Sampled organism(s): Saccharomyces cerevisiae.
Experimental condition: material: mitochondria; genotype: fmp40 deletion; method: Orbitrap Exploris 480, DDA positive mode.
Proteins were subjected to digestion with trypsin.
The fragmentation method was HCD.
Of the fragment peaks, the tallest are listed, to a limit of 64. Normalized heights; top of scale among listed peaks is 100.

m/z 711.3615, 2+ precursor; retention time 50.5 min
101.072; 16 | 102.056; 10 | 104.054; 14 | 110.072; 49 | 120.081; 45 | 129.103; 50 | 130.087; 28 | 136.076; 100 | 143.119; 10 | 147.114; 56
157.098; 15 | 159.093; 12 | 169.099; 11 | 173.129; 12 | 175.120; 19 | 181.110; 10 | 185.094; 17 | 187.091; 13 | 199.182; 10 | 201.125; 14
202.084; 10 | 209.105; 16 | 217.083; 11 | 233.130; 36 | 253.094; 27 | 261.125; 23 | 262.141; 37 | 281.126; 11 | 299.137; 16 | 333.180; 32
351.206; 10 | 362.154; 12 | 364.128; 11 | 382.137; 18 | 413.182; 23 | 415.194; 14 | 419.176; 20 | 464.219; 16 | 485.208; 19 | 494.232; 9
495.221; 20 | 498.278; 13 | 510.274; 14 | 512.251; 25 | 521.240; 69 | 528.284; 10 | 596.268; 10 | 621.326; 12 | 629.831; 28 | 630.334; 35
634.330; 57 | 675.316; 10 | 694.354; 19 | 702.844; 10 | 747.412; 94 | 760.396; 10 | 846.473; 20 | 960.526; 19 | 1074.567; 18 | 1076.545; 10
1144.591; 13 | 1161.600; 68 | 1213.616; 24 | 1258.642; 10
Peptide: YPSNNVLLGMADK
Confidence: 0.99
Close rivals: none in contention
Modified residues: none
Elemental formula: C62H100N16O20S
Monoisotopic mass: 1420.7021 Da
Mass error: +4.5 ppm
Explained intensity: 64%
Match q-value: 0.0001
Source protein: Ubiquinone biosynthesis monooxygenase COQ6, mitochondrial (COQ6, P53318)
Location: 425-437
Order not fixed by the main ion series: none
Annotation:
104.054 immonium M
129.103 y1-H2O
130.087 y1-NH3
136.076 immonium Y
147.114 y1
157.098 int PS-CO
185.094 int PS
202.084 int SN
233.130 a2
261.125 b2
262.141 y2
281.126 int PSN-H2O
299.137 int PSN
333.180 y3
413.182 int PSNN
415.194 int SNNV
464.219 y4
512.251 int PSNNV
521.240 y5
629.831 y12++
630.334 y12++ 13C
634.330 y6
675.316 b6
702.844 prec-NH3++
747.412 y7
846.473 y8
960.526 y9
1074.567 y10
1161.600 y11
1258.642 y12